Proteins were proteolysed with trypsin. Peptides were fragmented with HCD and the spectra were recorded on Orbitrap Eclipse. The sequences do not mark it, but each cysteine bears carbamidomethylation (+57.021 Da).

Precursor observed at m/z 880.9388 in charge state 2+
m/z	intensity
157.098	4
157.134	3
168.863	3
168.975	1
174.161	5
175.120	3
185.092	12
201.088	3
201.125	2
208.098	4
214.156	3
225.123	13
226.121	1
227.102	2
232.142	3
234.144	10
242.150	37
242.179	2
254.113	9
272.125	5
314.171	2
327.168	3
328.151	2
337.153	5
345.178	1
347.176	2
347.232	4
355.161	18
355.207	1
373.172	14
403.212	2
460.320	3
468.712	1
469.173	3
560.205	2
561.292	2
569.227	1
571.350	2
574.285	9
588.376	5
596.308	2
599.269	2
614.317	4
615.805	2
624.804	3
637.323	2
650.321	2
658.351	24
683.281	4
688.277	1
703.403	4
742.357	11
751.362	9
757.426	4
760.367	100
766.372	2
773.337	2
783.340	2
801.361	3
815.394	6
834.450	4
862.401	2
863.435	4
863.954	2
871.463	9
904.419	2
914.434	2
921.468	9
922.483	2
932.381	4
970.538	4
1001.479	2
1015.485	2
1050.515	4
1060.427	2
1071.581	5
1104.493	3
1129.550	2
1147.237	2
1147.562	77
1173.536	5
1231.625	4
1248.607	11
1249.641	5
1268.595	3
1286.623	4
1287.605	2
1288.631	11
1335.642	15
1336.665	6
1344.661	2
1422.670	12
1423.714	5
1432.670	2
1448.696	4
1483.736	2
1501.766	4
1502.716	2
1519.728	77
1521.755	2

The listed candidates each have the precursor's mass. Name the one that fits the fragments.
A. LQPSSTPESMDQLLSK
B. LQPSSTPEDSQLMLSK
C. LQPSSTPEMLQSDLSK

Option A, LQPSSTPESMDQLLSK.

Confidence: confident
Assignments:
y2 +SK: 234.144
y3 +L: 347.232
y4 +L: 460.320
y5 +Q: 588.376
y6 +D: 703.403
y7 +M: 834.450
y8 +S: 921.468
y9 +E: 1050.515
y10 +P: 1147.562
y10++: 574.285
y11 +T: 1248.607
y11++: 624.804
y12 +S: 1335.642
y13 +S: 1422.670
y14 +P: 1519.728
y14++: 760.367
b2 +LQ: 242.150
b6: 614.317
y5-NH3: 571.350
y10-H2O: 1129.550
y11-H2O++: 615.805
y14-NH3: 1502.716
y14-H2O++: 751.362
y15-H2O++: 815.394
b2-NH3: 225.123
b6-H2O: 596.308
a2: 214.156
internal-PS-CO: 157.098
internal-PS: 185.092
internal-PE: 227.102
internal-PSS-H2O: 254.113
internal-PSS: 272.125
internal-TPE: 328.151
internal-PSST: 373.172
internal-PESMD: 560.205
internal-PSSTPE: 599.269